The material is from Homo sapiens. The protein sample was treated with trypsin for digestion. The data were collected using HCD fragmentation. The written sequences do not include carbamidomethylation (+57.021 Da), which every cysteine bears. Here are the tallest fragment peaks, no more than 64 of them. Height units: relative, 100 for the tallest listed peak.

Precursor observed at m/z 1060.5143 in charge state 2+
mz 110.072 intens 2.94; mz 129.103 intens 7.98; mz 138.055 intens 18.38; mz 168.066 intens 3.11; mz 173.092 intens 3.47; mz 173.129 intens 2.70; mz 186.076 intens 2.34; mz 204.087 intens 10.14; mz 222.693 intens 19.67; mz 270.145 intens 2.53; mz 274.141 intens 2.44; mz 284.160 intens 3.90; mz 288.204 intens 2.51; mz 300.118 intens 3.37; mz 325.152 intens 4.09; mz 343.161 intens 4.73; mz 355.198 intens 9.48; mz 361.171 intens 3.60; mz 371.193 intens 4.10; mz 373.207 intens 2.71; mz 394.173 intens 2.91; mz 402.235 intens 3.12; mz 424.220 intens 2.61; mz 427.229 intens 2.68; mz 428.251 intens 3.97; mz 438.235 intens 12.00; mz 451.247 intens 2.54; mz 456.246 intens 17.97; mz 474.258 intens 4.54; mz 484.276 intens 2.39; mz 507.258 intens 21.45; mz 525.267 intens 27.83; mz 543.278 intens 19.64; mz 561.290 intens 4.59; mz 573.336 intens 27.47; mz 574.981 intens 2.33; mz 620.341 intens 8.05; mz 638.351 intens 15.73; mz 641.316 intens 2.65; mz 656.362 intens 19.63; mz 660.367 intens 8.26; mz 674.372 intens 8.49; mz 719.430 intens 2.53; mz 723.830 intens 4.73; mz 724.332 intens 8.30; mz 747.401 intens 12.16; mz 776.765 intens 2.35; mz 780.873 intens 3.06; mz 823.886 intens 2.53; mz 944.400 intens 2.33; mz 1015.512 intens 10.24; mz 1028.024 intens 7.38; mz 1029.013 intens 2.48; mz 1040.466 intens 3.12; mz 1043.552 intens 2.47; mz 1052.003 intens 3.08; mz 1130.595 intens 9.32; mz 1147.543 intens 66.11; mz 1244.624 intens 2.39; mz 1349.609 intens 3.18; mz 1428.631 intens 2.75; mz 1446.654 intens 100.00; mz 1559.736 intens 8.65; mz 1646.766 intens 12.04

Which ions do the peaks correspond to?
129.103	y1-H2O
173.092	b2
274.141	b3
300.118	int. PSD
343.161	b4-H2O
361.171	b4
373.207	int. ATSL
402.235	y4-NH3
427.229	int. PGSGK
456.246	b5-H2O
474.258	b5
543.278	b6-H2O
561.290	b6
573.336	y6
656.362	b7-H2O
660.367	y7
674.372	b7
723.830	y15 2+
724.332	y15 2+ isotope
747.401	y8
823.886	y17 2+
1052.003	precursor-NH3 2+
1147.543	y12
1349.609	y14
1428.631	y15-H2O
1446.654	y15
1559.736	y16
1646.766	y17

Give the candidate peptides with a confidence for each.
#1 TATSLSLPSDPMGDSSPGSGKK [0.99]

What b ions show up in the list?
b2, b3, b4, b5, b6 and b7.